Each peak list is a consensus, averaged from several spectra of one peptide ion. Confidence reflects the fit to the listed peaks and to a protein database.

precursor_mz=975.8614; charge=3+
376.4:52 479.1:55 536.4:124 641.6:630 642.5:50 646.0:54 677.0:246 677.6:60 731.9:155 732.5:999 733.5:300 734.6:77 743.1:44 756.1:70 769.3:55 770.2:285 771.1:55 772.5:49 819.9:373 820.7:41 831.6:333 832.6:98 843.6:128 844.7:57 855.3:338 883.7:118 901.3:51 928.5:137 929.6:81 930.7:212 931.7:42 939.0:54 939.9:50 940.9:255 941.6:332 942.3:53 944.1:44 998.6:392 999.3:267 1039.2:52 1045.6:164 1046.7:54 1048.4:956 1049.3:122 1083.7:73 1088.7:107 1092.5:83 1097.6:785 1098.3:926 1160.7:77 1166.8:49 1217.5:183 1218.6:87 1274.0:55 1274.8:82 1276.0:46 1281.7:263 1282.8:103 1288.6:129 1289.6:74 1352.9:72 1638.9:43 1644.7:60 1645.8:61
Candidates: {"[+229.1629]-RWAEALPLDAWVAGDDVVPVC[+57.0215]K[+229.1629]": 0.99}
Mods: a TMT 6/10/11-plex tag on the N-terminus, carbamidomethylation on C21 and a TMT 6/10/11-plex tag on K22 | Molecular formula: C128[13C]8H211N31[15N]2O36S | Calculated mass: 2924.5624 Da | Share of listed intensity explained: 73% | Species: Zea mays | Residues the ladder does not order: R1-E4, P7-L8, P19-V20
Fragment ions: 376.4 y1, 479.1 b6++, 536.4 y2, 641.6 b9++, 677.0 b10++, 732.5 y4, 733.5 y4 iso1, 770.2 b11++, 772.5 b4, 819.9 b12++, 831.6 y5, 832.6 y5 iso1, 843.6 b5, 844.7 b5 iso1, 855.3 b13++, 883.7 b14++, 930.7 y6, 931.7 y6 iso1, 940.9 b15++, 998.6 b16++, 1039.2 b17-H2O++, 1045.6 y7, 1046.7 y7 iso1, 1048.4 b17++, 1088.7 b18-H2O++, 1097.6 b18++, 1160.7 y8, 1166.8 b8, 1217.5 y9, 1218.6 y9 iso1, 1281.7 b9, 1282.8 b9 iso1, 1288.6 y10, 1289.6 y10 iso1, 1352.9 b10, 1644.7 y13, 1645.8 y13 iso1

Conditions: Organism: Zea mays. Fragmented by CID. Fragment tolerance: 0.5 m/z.